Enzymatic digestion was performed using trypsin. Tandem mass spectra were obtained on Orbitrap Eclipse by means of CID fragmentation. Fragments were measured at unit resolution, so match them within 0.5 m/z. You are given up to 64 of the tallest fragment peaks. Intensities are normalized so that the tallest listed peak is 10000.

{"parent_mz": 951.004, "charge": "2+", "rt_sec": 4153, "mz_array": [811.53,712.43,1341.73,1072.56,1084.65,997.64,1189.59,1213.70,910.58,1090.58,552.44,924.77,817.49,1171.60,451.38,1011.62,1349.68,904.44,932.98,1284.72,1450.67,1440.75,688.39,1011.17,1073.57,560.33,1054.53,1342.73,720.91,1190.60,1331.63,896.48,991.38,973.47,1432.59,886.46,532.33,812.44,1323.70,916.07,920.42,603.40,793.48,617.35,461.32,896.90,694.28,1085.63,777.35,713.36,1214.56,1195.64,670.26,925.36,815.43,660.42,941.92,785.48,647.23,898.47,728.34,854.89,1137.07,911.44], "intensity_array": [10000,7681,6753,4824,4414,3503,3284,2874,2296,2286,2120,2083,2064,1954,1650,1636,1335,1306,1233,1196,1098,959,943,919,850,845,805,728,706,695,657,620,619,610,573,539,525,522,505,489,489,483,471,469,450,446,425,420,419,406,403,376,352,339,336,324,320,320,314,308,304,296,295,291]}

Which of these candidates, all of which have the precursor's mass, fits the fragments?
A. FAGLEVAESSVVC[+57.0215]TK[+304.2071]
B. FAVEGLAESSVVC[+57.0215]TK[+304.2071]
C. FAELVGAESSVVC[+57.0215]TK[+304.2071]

Answer: C (FAELVGAESSVVC[+57.0215]TK[+304.2071]).

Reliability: firm, 99%
Peaks accounted for:
451.38	y1
461.32	b4
532.33	a5
552.44	y2
560.33	b5
617.35	b6
660.42	a7
688.39	b7
712.43	y3
713.36	y3 iso1
720.91	y11^2+
793.48	y4-H2O
811.53	y4
812.44	y4 iso1
817.49	b8
886.46	b9-H2O
904.44	b9
910.58	y5
911.44	y5 iso1
973.47	b10-H2O
991.38	b10
997.64	y6
1072.56	b11-H2O
1073.57	b11-H2O iso1
1084.65	y7
1085.63	y7 iso1
1090.58	b11
1171.60	b12-H2O
1189.59	b12
1190.60	b12 iso1
1195.64	y8-H2O
1213.70	y8
1214.56	y8 iso1
1284.72	y9
1323.70	y10-H2O
1331.63	b13-H2O
1341.73	y10
1342.73	y10 iso1
1349.68	b13
1440.75	y11
1450.67	b14